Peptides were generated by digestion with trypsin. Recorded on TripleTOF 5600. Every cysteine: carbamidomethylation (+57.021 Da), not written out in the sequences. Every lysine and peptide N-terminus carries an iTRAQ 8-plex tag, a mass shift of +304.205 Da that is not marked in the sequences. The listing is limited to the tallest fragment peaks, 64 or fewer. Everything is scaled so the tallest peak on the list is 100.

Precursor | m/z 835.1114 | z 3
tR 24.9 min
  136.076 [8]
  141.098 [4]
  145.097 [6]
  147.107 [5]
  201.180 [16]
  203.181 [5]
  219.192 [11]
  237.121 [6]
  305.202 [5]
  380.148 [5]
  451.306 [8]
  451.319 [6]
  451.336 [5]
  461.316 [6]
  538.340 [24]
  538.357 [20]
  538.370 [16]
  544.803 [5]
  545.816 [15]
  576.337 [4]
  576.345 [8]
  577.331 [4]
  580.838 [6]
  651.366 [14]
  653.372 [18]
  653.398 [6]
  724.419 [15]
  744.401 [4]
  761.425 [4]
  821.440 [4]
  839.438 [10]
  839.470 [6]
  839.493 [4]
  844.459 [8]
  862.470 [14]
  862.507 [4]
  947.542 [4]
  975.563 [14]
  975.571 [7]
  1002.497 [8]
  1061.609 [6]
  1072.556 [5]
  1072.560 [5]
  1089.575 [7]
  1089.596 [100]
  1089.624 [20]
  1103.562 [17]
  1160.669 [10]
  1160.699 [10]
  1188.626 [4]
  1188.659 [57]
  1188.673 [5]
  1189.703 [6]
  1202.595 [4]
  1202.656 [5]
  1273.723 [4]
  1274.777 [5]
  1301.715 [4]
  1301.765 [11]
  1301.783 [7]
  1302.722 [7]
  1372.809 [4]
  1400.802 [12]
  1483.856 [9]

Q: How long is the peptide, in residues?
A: 17 amino acid residues.

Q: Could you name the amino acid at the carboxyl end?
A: It is lysine (K).

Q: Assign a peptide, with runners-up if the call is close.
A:
1. RN(deam)GQTLNVLVTYDAN(deam)SK: fairly high

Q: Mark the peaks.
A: 451.319 -> y1, 538.357 -> y2, 653.372 -> y3, 724.419 -> y4, 839.438 -> y5, 1002.497 -> y6, 1103.562 -> y7, 821.440 -> y12^2, 461.316 -> b1, 576.337 -> b2, 761.425 -> b4, 862.470 -> b5, 975.563 -> b6, 1089.596 -> b7, 1188.659 -> b8, 1301.765 -> b9, 651.366 -> b9^2, 1400.802 -> b10, 744.401 -> b4-17, 844.459 -> b5-18, 1072.560 -> b7-17, 1483.856 -> b11-18, 1160.669 -> a8, 380.148 -> int TYD, 136.076 -> Y immonium

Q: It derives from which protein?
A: Mannose/glucose-binding lectin (B4UWC8), residues 193 to 209.

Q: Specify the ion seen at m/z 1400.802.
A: Ion: b10. m/z: 1400.802. Corresponds to the first 10 residues (RNGQTLNVLV), charge 1+.